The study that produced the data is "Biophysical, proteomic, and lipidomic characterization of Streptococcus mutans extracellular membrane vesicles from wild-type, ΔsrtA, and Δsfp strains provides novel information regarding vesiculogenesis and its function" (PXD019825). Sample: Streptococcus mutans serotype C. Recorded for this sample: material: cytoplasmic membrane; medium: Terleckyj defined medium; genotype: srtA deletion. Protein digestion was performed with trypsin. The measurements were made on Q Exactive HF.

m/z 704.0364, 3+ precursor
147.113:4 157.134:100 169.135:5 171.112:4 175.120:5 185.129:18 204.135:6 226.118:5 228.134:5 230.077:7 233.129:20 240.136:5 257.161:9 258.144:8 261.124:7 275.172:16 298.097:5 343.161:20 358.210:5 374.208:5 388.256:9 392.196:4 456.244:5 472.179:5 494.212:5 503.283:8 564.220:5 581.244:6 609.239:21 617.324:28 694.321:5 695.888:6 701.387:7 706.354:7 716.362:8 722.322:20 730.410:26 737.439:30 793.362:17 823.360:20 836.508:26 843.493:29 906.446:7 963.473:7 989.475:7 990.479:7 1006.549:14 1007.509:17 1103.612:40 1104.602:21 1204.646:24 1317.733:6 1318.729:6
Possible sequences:
  AIDNNQHITPYLLNDIQK [high, 99%]
Precursor error: +0.9 ppm
Bonds covered: 12 of 17
Neutral mass: 2109.087 Da
Residues the ladder does not order: A1-I2, D3-H7
Labelled peaks:
147.113 4 y1
157.134 100 a2
169.135 5 none
171.112 4 none
175.120 5 none
185.129 18 b2
204.135 6 none
226.118 5 none
228.134 5 int(LN)
230.077 7 int(DN)
233.129 20 int(PY-CO)
240.136 5 none
257.161 9 y2-H2O
258.144 8 y2-NH3
261.124 7 int(PY)
275.172 16 y2
298.097 5 none
343.161 20 int(IDN)
358.210 5 none
374.208 5 int(PYL)
388.256 9 y3
392.196 4 none
456.244 5 int(LLND)
472.179 5 int(DNNQ)
494.212 5 int(NNQH)
503.283 8 y4
564.220 5 none
581.244 6 none
609.239 21 none
617.324 28 y5
694.321 5 none
695.888 6 none
701.387 7 none
706.354 7 none
716.362 8 int(PYLLND)
722.322 20 none
730.410 26 y6
737.439 30 none
793.362 17 b7
823.360 20 none
836.508 26 none
843.493 29 y7
906.446 7 b8
963.473 7 none
989.475 7 b9-H2O
990.479 7 b9-H2O+i
1006.549 14 y8
1007.509 17 none
1103.612 40 y9
1104.602 21 none
1204.646 24 y10
1317.733 6 y11
1318.729 6 y11+i